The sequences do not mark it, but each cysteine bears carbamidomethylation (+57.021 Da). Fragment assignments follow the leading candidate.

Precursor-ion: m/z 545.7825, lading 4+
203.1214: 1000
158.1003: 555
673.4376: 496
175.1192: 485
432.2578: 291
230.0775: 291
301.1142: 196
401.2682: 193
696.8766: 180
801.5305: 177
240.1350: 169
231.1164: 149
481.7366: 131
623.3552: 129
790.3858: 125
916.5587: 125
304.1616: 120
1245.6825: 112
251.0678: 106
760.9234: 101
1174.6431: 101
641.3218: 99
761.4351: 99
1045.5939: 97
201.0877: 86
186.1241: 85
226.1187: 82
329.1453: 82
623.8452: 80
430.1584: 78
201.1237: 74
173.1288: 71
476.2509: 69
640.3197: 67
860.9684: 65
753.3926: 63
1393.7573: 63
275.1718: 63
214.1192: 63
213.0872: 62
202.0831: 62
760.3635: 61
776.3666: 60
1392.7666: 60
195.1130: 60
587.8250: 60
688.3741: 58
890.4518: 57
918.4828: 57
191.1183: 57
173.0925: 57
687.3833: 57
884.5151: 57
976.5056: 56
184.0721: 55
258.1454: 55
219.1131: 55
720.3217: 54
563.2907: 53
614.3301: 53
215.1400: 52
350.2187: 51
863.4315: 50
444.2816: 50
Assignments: 175.1192 is y1; 304.1616 is y2; 432.2578 is y3; 673.4376 is y5; 801.5305 is y6; 401.2682 is y6^2; 916.5587 is y7; 1045.5939 is y8; 1174.6431 is y9; 587.8250 is y9^2; 1245.6825 is y10; 1392.7666 is y11; 696.8766 is y11^2; 760.9234 is y12^2; 860.9684 is y14^2; 918.4828 is y15^2; 231.1164 is b2; 688.3741 is y11-NH3^2; 203.1214 is a2; 173.0925 is AE-CO internal; 186.1241 is VN-CO internal; 191.1183 is FA-CO internal; 201.0877 is AE internal; 202.0831 is ND-CO internal; 214.1192 is VN internal; 219.1131 is FA internal; 230.0775 is ND internal; 240.1350 is EK-H2O internal; 258.1454 is EK internal; 301.1142 is NDA internal; 329.1453 is VND internal; 430.1584 is NDAE internal; 476.2509 is AEKF internal
Ranked matches:
1) MVNDAEKFAEEDKKLKER, confident, 99%
Modifications: none; Elemental formula: C93H154N26O32S; Error: +3.0 ppm; Cleavages seen: 14 of 17; Protein's organism: Homo sapiens; Precursor neutral mass: 2179.101 Da; Order taken from the database: M1-V2, A5-E6, K14-L15

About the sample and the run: In terms of species, the sample is from Homo sapiens. Recorded for this sample: material: colon mucosa biopsy; clinical group: rheumatoid arthritis, gastrointestinal healthy; method: label-free LC-MS/MS, Q Exactive Plus, positive DDA. Digested with trypsin. Peptides were fragmented with HCD.